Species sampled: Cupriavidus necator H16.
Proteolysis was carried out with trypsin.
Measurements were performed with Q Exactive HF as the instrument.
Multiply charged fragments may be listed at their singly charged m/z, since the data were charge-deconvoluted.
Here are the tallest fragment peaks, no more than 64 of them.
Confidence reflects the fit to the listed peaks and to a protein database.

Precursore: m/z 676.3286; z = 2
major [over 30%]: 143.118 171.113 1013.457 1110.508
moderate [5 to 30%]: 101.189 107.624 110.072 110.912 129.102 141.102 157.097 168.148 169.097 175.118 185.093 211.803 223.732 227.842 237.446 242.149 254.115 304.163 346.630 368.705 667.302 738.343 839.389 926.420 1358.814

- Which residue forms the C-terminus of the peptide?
  Arginine (R).

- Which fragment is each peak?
  175.118 = y1 +R, 304.163 = y2 +E, 667.302 = y5 +SFE, 738.343 = y6 +A, 839.389 = y7 +T, 926.420 = y8 +S, 1013.457 = y9 +S, 1110.508 = y10 +P, 171.113 = b2 +VA, 242.149 = b3 +A, 143.118 = a2, 141.102 = internal-AP-CO, 157.097 = internal-PS-CO, 169.097 = internal-AP, 185.093 = internal-PS

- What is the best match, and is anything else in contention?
  VAAPSSTASFEER
Chance of being right: 0.99

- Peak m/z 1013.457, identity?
  m/z 1013.457 is identified as y9, representing the last 9 residues (SSTASFEER), charge 1+.